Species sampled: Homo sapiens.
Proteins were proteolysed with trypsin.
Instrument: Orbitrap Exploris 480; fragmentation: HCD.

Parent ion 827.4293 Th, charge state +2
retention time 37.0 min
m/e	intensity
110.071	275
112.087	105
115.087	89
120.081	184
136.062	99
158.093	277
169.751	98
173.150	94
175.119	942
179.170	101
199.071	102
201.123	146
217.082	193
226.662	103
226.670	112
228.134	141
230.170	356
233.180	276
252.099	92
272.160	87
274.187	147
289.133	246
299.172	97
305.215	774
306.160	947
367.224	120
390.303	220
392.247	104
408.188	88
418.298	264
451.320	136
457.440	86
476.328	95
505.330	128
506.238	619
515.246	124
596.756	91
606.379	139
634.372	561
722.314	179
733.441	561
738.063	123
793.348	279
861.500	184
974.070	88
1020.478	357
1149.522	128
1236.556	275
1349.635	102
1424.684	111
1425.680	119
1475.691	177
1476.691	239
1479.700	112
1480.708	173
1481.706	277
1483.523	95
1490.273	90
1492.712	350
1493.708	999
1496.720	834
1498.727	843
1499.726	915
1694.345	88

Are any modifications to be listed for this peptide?
Yes, specifically a TMTpro tag on the N-terminus.

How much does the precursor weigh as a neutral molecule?
A neutral mass of 1652.844 Da follows from (m/z − 1.00728) × 2.

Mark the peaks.
175.119 [y1 +R], 306.160 [y2 +M], 506.238 [y4 +AE], 722.314 [y6 +SE], 793.348 [y7 +A], 1020.478 [y9 +VQ], 1149.522 [y10 +E], 1236.556 [y11 +S], 418.298 [b1 +(tmtpro)-L], 505.330 [b2 +S], 634.372 [b3 +E], 733.441 [b4 +V], 861.500 [b5 +Q], 158.093 [y1-NH3], 289.133 [y2-NH3], 390.303 [a1], 606.379 [a3], 299.172 [int VQA], 112.087 [R-NH3 immonium], 305.215 [tag ion]

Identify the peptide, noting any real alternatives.
(tmtpro)-LSEVQASEAEMR (99%)

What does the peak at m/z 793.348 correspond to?
m/z 793.348: y7, the last 7 residues (ASEAEMR), charge 1+.

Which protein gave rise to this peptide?
Probable ATP-dependent RNA helicase DHX37 (DHX37, Q8IY37), residues 100 to 111.

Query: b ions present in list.
b1, b2, b3, b4 and b5.